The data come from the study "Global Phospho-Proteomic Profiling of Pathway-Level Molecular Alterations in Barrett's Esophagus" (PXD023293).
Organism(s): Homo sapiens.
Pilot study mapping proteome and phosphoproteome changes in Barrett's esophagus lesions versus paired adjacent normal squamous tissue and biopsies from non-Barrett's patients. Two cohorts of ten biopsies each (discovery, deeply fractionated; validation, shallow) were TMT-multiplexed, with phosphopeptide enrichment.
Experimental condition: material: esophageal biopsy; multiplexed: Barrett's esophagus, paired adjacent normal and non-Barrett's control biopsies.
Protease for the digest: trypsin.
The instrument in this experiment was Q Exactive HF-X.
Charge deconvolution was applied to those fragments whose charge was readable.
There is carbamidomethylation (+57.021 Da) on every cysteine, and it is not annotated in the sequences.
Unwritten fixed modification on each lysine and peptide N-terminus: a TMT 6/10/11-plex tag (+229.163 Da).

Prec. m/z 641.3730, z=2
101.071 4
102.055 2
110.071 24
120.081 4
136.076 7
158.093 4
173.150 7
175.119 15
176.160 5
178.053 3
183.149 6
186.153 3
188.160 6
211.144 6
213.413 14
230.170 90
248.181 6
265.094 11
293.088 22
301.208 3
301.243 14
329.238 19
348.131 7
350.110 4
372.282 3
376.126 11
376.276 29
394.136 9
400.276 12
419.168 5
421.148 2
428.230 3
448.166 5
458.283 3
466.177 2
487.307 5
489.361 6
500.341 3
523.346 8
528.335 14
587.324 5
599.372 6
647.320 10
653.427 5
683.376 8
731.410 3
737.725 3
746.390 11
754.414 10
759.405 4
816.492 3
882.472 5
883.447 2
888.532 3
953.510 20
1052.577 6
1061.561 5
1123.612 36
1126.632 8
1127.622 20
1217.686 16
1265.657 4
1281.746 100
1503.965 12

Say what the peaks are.
376.276 y1+; 523.346 y2+; 683.376 y3+; 754.414 y4+; 882.472 y5+; 953.510 y6+; 329.238 b1+; 400.276 b2+; 528.335 b3+; 599.372 b4+; 759.405 b5+; 301.243 a1+; 372.282 a2+; 500.341 a3+; 731.410 a5+; 1281.746 prec+; 101.071 immonium Q; 120.081 immonium F; 230.170 tag ion

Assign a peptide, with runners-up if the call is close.
VAQACFK, 99%

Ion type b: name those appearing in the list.
b1, b2, b3, b4 and b5.

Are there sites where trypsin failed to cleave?
The peptide contains none.

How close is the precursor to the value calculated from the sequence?
Compared with the calculated m/z (641.3731), the error amounts to -0.2 ppm.

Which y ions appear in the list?
y1, y2, y3, y4, y5 and y6.